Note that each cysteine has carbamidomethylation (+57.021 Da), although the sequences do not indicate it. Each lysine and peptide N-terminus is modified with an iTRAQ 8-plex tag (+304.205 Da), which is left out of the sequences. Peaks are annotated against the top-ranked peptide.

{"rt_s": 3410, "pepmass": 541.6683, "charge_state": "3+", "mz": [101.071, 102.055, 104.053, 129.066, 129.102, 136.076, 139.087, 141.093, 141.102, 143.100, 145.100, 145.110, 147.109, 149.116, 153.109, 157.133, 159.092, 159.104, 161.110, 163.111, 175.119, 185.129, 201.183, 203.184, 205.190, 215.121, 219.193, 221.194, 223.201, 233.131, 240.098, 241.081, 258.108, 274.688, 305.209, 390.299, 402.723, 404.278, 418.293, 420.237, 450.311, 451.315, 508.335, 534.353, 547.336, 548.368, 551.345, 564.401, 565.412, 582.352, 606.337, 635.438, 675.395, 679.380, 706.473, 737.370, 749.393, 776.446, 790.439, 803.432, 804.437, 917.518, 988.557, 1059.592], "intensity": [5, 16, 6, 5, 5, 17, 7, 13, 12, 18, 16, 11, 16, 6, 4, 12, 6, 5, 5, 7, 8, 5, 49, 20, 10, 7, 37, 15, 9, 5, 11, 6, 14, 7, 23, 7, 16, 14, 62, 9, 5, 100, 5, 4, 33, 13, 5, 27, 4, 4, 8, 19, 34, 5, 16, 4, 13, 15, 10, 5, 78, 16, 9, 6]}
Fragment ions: 451.315 y1, 564.401 y2, 635.438 y3, 706.473 y4, 418.293 b1, 547.336 b2, 675.395 b3, 804.437 b4, 917.518 b5, 988.557 b6, 1059.592 b7, 390.299 a1, 776.446 a4, 157.133 int LA-CO, 185.129 int LA, 240.098 int EQ-H2O, 258.108 int EQ, 101.071 imm Q, 102.055 imm E, 305.209 whole tag
Best match: IEQELAAIK
Probability correct: 0.99
PTMs: only the fixed ones | Calculated mass: 1621.9864 Da | Bonds covered: 8 of 8 | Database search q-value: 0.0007 | From protein: Collagen alpha-1(XII) chain (COL12A1, Q99715) | Location: 620-628 | Protein's organism: Homo sapiens | Neutral mass: 1621.983 Da

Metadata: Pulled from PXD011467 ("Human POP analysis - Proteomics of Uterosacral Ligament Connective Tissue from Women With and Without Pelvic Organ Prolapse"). The material is from Homo sapiens. Digestion: trypsin. The instrument in this experiment was Q Exactive.